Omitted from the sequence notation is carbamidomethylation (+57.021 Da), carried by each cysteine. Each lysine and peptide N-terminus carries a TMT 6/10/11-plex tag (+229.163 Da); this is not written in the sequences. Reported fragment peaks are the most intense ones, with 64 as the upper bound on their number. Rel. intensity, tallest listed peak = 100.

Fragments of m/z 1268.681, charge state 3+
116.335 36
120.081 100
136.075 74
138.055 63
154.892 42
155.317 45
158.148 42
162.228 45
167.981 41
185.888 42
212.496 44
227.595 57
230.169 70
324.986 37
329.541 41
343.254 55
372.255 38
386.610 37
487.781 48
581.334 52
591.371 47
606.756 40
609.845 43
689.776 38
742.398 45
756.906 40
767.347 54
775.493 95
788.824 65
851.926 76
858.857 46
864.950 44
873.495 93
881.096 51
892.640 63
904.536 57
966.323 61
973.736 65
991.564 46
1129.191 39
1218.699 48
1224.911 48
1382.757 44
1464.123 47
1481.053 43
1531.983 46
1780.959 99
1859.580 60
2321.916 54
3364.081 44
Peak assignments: 120.081 (imm F); 136.075 (imm Y); 230.169 (tag ion); 343.254 (b1); 591.371 (b3); 775.493 (b5); 873.495 (y5); 904.536 (b6); 991.564 (b7); 1218.699 (b10); 1780.959 (y14)
Assignment: LFTLAESLGGYESLAELPAIMTHASVPEKDR (confidence 0.90)
Modifications: only the fixed ones; Formula: C165[13C]8H277N39[15N]2O52S; Calculated mass: 3803.0221 Da; Share of listed intensity explained: 30%; Cleavages seen: 8 of 30; Organism: Mus musculus; Precursor neutral mass: 3803.021 Da; Stretches of unproven order: F2-T3, L4-A5, L8-G10, Y11-L17, P18-V26, P27-R31

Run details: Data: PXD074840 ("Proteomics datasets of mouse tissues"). Material from Mus musculus was analysed. Tissue lysis in RIPA, acetone precipitation, trypsin digestion, TMT11plex labelling, ZIC-HILIC glycopeptide enrichment; Vanquish Neo nanoLC, Orbitrap Exploris 240, DDA stepped HCD. The sample: strain: C57BL/6N; sex: male and female mixed in TMT set. Proteolysis: trypsin. These are HCD spectra acquired on Orbitrap Exploris 240.